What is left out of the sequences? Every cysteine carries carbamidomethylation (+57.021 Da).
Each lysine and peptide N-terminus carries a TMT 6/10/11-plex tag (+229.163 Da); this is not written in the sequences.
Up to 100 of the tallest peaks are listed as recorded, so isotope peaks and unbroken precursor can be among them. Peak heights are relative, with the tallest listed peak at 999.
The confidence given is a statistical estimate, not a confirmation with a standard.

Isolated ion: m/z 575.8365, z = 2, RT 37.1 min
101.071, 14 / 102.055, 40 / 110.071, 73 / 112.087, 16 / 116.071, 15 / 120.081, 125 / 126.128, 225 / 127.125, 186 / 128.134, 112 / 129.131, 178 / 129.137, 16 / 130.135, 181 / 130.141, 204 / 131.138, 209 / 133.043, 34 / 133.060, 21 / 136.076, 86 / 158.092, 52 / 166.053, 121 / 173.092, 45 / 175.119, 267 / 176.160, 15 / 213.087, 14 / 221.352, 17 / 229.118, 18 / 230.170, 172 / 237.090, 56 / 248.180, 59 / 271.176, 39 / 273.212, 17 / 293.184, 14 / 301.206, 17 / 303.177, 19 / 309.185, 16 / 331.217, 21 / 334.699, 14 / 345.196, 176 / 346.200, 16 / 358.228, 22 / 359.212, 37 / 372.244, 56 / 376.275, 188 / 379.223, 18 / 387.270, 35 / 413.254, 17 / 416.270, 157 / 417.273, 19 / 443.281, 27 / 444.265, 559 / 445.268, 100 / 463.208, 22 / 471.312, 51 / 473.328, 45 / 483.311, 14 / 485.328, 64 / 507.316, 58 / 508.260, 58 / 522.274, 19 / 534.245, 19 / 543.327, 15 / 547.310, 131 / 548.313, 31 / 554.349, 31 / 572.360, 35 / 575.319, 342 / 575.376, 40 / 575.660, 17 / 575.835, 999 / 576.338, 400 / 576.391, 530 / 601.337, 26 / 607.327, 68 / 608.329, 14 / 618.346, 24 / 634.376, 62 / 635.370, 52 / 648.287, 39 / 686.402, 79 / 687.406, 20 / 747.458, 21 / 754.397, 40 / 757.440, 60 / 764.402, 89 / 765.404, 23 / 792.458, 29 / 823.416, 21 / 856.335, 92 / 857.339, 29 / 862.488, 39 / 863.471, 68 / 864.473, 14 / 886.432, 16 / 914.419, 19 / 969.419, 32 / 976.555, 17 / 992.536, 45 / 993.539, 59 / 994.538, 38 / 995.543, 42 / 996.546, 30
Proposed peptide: EYLEVLR - 99%
Modified residues: only the fixed ones | Calculated mass: 1149.6597 Da | Precursor mass error: -1.1 ppm | Explained intensity: 45% | Backbone bonds with an ion: 5 of 6 | Precursor neutral mass: 1149.658 Da | Order not fixed by the main ion series: L3-E4
Assignments: {"102.055": "imm(E)", "112.087": "imm(R-NH3)", "126.128": "reporter ion", "127.125": "reporter ion", "128.134": "reporter ion", "129.131": "reporter ion", "129.137": "reporter ion", "130.135": "reporter ion", "130.141": "reporter ion", "131.138": "reporter ion", "136.076": "imm(Y)", "158.092": "y1-NH3", "175.119": "y1", "230.170": "tag ion", "271.176": "y2-NH3", "331.217": "a1", "359.212": "b1", "387.270": "y3", "522.274": "b2", "575.835": "precursor^2", "576.338": "precursor^2+i", "764.402": "b4", "765.404": "b4+i", "792.458": "y6", "863.471": "b5", "864.473": "b5+i", "976.555": "b6"}

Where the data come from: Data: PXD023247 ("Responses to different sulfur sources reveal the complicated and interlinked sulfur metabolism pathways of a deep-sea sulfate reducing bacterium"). The sample is from Oceanidesulfovibrio marinus. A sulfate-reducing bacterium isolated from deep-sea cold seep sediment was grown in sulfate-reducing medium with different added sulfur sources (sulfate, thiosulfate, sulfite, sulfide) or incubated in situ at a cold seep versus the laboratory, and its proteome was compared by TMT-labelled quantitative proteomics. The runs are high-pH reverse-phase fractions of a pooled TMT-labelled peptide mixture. Conditions of this sample: run type: fraction series; strain: CS1; material: cells. enzyme=trypsin. Instrument: Q Exactive Plus (fragmentation by HCD).